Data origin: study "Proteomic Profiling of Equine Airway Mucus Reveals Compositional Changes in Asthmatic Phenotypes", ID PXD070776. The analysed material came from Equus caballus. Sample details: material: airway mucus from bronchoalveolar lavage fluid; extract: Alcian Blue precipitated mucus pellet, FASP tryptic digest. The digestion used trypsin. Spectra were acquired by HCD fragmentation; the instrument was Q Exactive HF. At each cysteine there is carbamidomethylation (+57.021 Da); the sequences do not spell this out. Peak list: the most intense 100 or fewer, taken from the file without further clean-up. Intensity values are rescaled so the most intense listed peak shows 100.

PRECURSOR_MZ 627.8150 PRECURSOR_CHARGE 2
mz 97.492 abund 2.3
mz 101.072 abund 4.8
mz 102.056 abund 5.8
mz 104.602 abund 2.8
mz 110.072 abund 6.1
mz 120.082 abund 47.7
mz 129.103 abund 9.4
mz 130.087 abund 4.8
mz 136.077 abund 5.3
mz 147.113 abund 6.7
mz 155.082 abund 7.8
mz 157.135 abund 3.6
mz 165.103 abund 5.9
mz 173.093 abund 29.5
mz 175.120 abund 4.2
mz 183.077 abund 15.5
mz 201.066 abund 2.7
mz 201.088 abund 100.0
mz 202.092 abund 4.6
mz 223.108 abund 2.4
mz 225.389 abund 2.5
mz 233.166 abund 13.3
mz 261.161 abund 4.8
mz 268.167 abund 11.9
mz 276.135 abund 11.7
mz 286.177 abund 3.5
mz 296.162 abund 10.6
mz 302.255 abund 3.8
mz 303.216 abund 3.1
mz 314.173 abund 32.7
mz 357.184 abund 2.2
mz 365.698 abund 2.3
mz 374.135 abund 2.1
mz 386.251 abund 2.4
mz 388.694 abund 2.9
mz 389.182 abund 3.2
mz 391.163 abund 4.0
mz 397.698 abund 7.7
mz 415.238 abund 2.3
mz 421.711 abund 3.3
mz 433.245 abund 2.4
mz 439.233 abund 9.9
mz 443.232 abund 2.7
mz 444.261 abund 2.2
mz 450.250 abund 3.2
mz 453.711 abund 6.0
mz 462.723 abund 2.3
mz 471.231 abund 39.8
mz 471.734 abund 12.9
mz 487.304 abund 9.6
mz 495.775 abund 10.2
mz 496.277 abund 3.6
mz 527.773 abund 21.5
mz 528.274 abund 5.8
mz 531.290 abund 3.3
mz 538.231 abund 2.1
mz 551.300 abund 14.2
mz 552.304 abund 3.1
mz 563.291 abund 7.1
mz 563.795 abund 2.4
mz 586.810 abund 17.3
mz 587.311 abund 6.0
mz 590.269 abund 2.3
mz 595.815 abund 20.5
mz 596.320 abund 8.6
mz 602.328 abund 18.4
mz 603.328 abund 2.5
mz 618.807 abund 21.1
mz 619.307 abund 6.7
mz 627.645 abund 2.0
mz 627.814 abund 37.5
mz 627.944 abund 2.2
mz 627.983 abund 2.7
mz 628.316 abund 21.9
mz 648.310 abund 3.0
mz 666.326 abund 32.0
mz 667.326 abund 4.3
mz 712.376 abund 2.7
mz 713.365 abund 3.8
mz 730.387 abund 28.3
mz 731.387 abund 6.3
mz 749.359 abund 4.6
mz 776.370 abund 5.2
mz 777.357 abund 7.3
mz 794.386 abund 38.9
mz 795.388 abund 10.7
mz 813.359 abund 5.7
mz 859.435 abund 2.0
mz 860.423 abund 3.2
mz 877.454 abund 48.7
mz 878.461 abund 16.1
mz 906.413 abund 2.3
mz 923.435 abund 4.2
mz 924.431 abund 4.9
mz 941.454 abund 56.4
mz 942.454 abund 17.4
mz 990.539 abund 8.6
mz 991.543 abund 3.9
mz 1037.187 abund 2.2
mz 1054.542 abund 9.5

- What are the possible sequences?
  EAIFQDTM[Oxidation]RK [confident]

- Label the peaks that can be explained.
  147.113 is y1, 303.216 is y2, 450.250 is y3, 551.300 is y4, 666.326 is y5, 794.386 is y6, 397.698 is y6++, 941.454 is y7, 471.231 is y7++, 1054.542 is y8, 527.773 is y8++, 563.291 is y9++, 201.088 is b2, 314.173 is b3, 129.103 is y1-H2O, 130.087 is y1-NH3, 386.251 is y3-CH4SO, 487.304 is y4-CH4SO, 602.328 is y5-CH4SO, 648.310 is y5-H2O, 730.387 is y6-CH4SO, 776.370 is y6-H2O, 777.357 is y6-NH3, 365.698 is y6-CH4SO++, 388.694 is y6-H2O++, 389.182 is y6-NH3++, 877.454 is y7-CH4SO, 924.431 is y7-NH3, 439.233 is y7-CH4SO++, 990.539 is y8-CH4SO, 495.775 is y8-CH4SO++, 531.290 is y9-CH4SO++, 183.077 is b2-H2O, 296.162 is b3-H2O, 443.232 is b4-H2O, 102.056 is a1, 173.093 is a2, 286.177 is a3, 595.815 is parent-CH4SO++, 618.807 is parent-H2O++, 627.814 is parent++, 233.166 is int(IF-CO), 261.161 is int(IF), 276.135 is int(FQ), 391.163 is int(FQD), 101.072 is Imm-Q, 120.082 is Imm-F, 202.092 is b2 M+1, 471.734 is y7++ M+1, 496.277 is y8-CH4SO++ M+1, 528.274 is y8++ M+1, 552.304 is y4 M+1, 563.795 is y9++ M+1, 596.320 is parent-CH4SO++ M+1, 603.328 is y5-CH4SO M+1, 619.307 is parent-H2O++ M+1, 628.316 is parent++ M+1, 667.326 is y5 M+1, 731.387 is y6-CH4SO M+1, 795.388 is y6 M+1, 878.461 is y7-CH4SO M+1, 942.454 is y7 M+1, 991.543 is y8-CH4SO M+1

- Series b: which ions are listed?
  b2 and b3.

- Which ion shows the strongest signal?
  Peak m/z 201.088 -> b2: the first 2 residues (EA), charge 1+.